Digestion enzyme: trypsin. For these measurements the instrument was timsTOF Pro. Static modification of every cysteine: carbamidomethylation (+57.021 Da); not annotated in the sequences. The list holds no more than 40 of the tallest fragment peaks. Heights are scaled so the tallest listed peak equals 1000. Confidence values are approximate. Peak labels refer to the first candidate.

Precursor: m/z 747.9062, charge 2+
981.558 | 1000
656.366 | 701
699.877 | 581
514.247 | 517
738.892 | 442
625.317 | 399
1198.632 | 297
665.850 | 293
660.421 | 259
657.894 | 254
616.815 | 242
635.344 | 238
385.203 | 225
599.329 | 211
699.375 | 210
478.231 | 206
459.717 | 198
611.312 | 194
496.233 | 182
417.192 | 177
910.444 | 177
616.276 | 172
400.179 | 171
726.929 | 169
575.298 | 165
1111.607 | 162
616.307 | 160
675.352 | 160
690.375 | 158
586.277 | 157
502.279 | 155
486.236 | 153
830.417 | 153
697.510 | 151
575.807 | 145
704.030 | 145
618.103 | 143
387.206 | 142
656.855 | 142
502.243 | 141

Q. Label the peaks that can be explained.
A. y6 at 660.421; y9 +PHS at 981.558; y11^2 +SE at 599.329; y13^2 +SL at 699.375; b4 at 385.203; b5 +E at 514.247; b12^2 at 625.317; y13-H2O^2 at 690.375; b5-H2O at 496.233; b9-H2O^2 at 459.717; b12-H2O^2 at 616.307; b13-H2O^2 at 665.850; precursor-H2O^2 at 738.892; SLSE internal at 417.192; PHSTLV internal at 635.344; b12-H2O^2 isotope at 616.815

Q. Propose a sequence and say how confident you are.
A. PSLSEPHSTLVTVK (very strong)

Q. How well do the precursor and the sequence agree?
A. That is an error of -7.4 ppm, since the calculated m/z is 747.9118.

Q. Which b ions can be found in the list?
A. b4, b5 and b12.

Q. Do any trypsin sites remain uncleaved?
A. No, none.